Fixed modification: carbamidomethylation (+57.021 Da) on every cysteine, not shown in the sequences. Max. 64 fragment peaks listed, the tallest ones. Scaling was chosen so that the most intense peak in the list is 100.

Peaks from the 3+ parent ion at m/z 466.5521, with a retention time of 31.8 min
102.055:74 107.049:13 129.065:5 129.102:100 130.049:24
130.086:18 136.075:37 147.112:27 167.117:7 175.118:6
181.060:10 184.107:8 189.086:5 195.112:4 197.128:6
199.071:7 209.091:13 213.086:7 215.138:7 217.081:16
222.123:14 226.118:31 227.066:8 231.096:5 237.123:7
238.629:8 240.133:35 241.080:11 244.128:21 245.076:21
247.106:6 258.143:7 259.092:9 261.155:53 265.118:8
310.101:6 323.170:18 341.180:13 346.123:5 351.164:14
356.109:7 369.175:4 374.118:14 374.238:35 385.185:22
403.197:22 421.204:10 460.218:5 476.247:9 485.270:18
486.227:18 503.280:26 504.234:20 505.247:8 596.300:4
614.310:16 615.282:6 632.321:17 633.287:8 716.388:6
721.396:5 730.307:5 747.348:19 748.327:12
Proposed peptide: EKYTEDEELNK - confident
Modifications: none | Formula: C59H92N14O25 | Precursor error: -1.0 ppm | Bond coverage: 8 of 10 | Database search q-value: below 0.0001 | From protein: HSP90A (MEDL_57432, A0A8S3UNI6) | Residues: 531-541 | Order not shown by the fragments: E1-K2, T4-E5
Peak identities: 147.112 (y1+), 261.155 (y2+), 374.238 (y3+), 503.280 (y4+), 632.321 (y5+), 747.348 (y6+), 258.143 (b2+), 421.204 (b3+), 129.102 (y1-H2O+), 130.086 (y1-NH3+), 244.128 (y2-NH3+), 485.270 (y4-H2O+), 614.310 (y5-H2O+), 240.133 (b2-H2O+), 403.197 (b3-H2O+), 633.287 (b5-H2O+), 102.055 (a1+), 213.086 (internal TE-H2O), 217.081 (internal ED-CO), 227.066 (internal ED-H2O), 231.096 (internal TE), 237.123 (internal YT-CO), 241.080 (internal EE-H2O), 245.076 (internal ED), 247.106 (internal YT-H2O), 259.092 (internal EE), 265.118 (internal YT), 346.123 (internal TED), 356.109 (internal EDE-H2O), 374.118 (internal EDE), 136.075 (imm. Y)

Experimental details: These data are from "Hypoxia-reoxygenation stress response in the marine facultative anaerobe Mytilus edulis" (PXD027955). Derived from Mytilus edulis. Protease used: trypsin. Data acquired on Q Exactive.